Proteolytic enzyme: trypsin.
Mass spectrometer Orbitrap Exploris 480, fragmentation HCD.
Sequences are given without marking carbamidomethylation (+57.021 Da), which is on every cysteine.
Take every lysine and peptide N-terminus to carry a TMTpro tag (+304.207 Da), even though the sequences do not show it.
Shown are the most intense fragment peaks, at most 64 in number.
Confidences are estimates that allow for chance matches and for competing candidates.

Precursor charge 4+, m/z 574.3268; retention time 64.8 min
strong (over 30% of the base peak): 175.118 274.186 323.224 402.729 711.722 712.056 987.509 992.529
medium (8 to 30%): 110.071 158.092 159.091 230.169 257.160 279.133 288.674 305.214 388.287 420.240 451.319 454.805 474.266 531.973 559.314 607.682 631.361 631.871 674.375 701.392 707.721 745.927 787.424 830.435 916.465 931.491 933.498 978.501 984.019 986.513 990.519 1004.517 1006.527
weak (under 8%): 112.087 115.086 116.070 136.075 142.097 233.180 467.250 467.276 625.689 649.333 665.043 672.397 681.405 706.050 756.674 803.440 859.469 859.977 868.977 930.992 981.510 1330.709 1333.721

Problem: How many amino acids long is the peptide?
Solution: Peptide length = 14 residues.

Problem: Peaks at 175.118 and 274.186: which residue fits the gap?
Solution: The match is valine (V): gap 99.068, residue mass 99.068.

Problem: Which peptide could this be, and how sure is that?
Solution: DRLDEVKEQVAEVR
Estimated probability: 99%

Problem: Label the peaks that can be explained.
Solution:
274.186 y2
175.118 y1
402.729 b4^2
305.214 intact tag
674.375 b12^3
745.927 y10^2
830.435 y7
701.392 y6
631.361 b11^3
474.266 y4
933.498 b5
158.092 y1-17
420.240 b1
607.682 b10^3
916.465 b5-17
257.160 y2-17
787.424 b4-17
531.973 b8^3
631.871 y8^2
559.314 b2-17
288.674 b2^2
859.977 y12^2
681.405 y9^2
467.250 b5^2
625.689 y13^3
803.440 y11^2
112.087 R-17 immonium
672.397 b3-17